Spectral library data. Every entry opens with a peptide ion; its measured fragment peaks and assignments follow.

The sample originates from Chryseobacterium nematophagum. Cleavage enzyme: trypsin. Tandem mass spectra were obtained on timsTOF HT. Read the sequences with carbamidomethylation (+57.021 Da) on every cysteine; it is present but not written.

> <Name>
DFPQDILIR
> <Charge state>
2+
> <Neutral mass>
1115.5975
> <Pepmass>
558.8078
ProductMz | relative abundance | ion
203.065 | 5 | 
236.114 | 5 | 
280.634 | 6 | 
322.152 | 7 | 
322.179 | 5 | 
332.172 | 8 | 
341.144 | 9 | int. PQD
342.217 | 5 | 
355.678 | 11 | 
363.179 | 5 | 
367.159 | 7 | 
386.221 | 9 | 
396.155 | 8 | 
398.708 | 5 | 
401.284 | 7 | y3
409.778 | 8 | 
412.226 | 5 | 
415.229 | 5 | 
419.244 | 8 | y7-NH3++
427.199 | 5 | 
435.207 | 7 | 
445.294 | 6 | 
450.214 | 5 | 
450.285 | 5 | 
453.720 | 5 | 
454.205 | 5 | 
487.789 | 8 | 
494.253 | 9 | 
499.301 | 7 | 
510.752 | 7 | 
514.372 | 11 | y4
520.344 | 5 | 
523.779 | 10 | 
525.186 | 6 | 
526.790 | 7 | 
530.807 | 9 | 
537.311 | 9 | 
537.782 | 7 | 
538.296 | 5 | 
542.225 | 5 | 
553.292 | 6 | 
562.273 | 6 | 
574.216 | 6 | 
575.276 | 9 | 
579.325 | 15 | 
583.645 | 9 | 
586.382 | 5 | 
594.272 | 5 | 
603.354 | 6 | 
615.836 | 10 | 
617.306 | 6 | 
622.323 | 7 | 
622.668 | 11 | 
629.396 | 23 | 
629.399 | 14 | y5
643.342 | 6 | 
643.682 | 6 | 
657.342 | 7 | 
657.388 | 5 | 
663.309 | 7 | 
665.384 | 5 | 
666.007 | 8 | 
672.321 | 7 | 
672.339 | 9 | 
675.343 | 5 | 
678.344 | 6 | 
681.336 | 6 | 
694.349 | 6 | 
704.399 | 10 | 
711.999 | 6 | 
727.377 | 6 | 
728.816 | 10 | 
757.454 | 61 | y6
758.368 | 5 | 
772.367 | 7 | 
772.391 | 6 | 
775.296 | 6 | 
785.423 | 6 | 
788.410 | 8 | 
789.395 | 7 | 
801.926 | 6 | 
815.404 | 5 | 
817.519 | 29 | 
817.533 | 8 | 
822.412 | 5 | 
853.869 | 8 | 
854.493 | 10 | 
854.501 | 23 | 
854.513 | 100 | y7
869.459 | 5 | 
874.582 | 6 | 
880.425 | 5 | 
886.505 | 9 | 
916.359 | 5 | 
924.985 | 6 | 
933.482 | 5 | 
941.561 | 5 | 
952.524 | 5 | 
986.394 | 7 | 
1088.582 | 5 | 
END
Confidence: 99%

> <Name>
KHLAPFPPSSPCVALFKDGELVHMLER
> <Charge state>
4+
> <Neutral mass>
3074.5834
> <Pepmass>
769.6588
ProductMz | relative abundance | ion
322.188 | 5 | int. HLA
343.183 | 4 | 
350.188 | 6 | 
379.247 | 6 | b3
450.286 | 8 | b4
542.285 | 11 | y9++
547.331 | 8 | b5
548.286 | 9 | y4
548.290 | 5 | 
553.334 | 4 | 
566.301 | 4 | 
596.806 | 4 | 
600.329 | 11 | 
606.555 | 4 | 
645.840 | 6 | 
675.397 | 5 | 
685.343 | 25 | y5
694.405 | 42 | b6
713.385 | 5 | 
736.405 | 6 | 
738.377 | 4 | 
744.062 | 6 | 
745.378 | 5 | b14++
753.405 | 4 | 
753.483 | 5 | 
755.820 | 4 | 
774.371 | 5 | 
779.371 | 8 | 
784.409 | 10 | y6
794.928 | 7 | 
799.424 | 6 | 
808.441 | 6 | 
830.412 | 4 | 
847.562 | 4 | 
896.471 | 8 | 
897.505 | 4 | y7
914.478 | 4 | 
918.455 | 5 | 
921.880 | 5 | 
935.972 | 6 | 
941.165 | 8 | 
948.664 | 4 | 
957.533 | 4 | b9-H2O
974.538 | 5 | 
975.566 | 5 | 
977.004 | 6 | 
984.148 | 5 | 
984.568 | 4 | 
995.454 | 5 | 
1006.511 | 19 | 
1010.450 | 4 | 
1039.476 | 5 | 
1044.562 | 5 | b10-H2O
1060.554 | 8 | 
1061.586 | 8 | 
1062.547 | 4 | 
1062.568 | 6 | b10
1069.529 | 6 | 
1083.557 | 11 | y9
1093.492 | 4 | 
1198.569 | 5 | y10
1265.633 | 4 | 
1365.697 | 4 | 
1485.777 | 4 | 
1520.741 | 6 | 
1539.305 | 19 | 
1601.858 | 6 | 
1602.843 | 6 | b15
1604.824 | 5 | 
1657.879 | 26 | y14
1723.860 | 6 | 
1749.910 | 6 | b16
1809.942 | 9 | 
1891.881 | 4 | 
1917.972 | 11 | 
2014.027 | 58 | y17
2075.027 | 10 | 
2102.055 | 8 | 
2125.007 | 5 | 
2153.086 | 7 | 
2190.077 | 13 | 
2190.085 | 13 | 
2282.129 | 7 | 
2285.147 | 57 | y20
2293.177 | 5 | 
2310.187 | 10 | 
2347.156 | 5 | 
2364.197 | 14 | y21-H2O
2382.198 | 100 | y21
2384.203 | 14 | 
2392.279 | 5 | 
2420.189 | 14 | 
2514.209 | 4 | 
2529.277 | 5 | y22
2696.338 | 14 | 
2930.526 | 8 | y26-NH3
2946.501 | 15 | 
3013.640 | 10 | 
3075.575 | 16 | p
3075.638 | 14 | 
END
Confidence: 99%

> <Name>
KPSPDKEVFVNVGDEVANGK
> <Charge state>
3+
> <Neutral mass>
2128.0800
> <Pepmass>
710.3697
ProductMz | relative abundance | ion
617.325 | 1 | y6
621.332 | 2 | b11++
656.865 | 1 | 
732.353 | 2 | y7
789.375 | 16 | y8
881.472 | 3 | b8
888.444 | 3 | y9
1000.551 | 2 | a9
1001.488 | 7 | 
1028.542 | 4 | b9
1099.616 | 4 | a10
1101.557 | 2 | y11
1127.615 | 7 | b10
1224.628 | 3 | b11-NH3
1312.726 | 2 | a12
1322.700 | 2 | 
1340.725 | 7 | b12
1397.746 | 1 | b13
1641.817 | 1 | b15
1903.945 | 1 | y18
2000.999 | 4 | y19
2095.058 | 1 | 
2111.069 | 11 | 
2129.096 | 100 | p
END
Confidence: 99%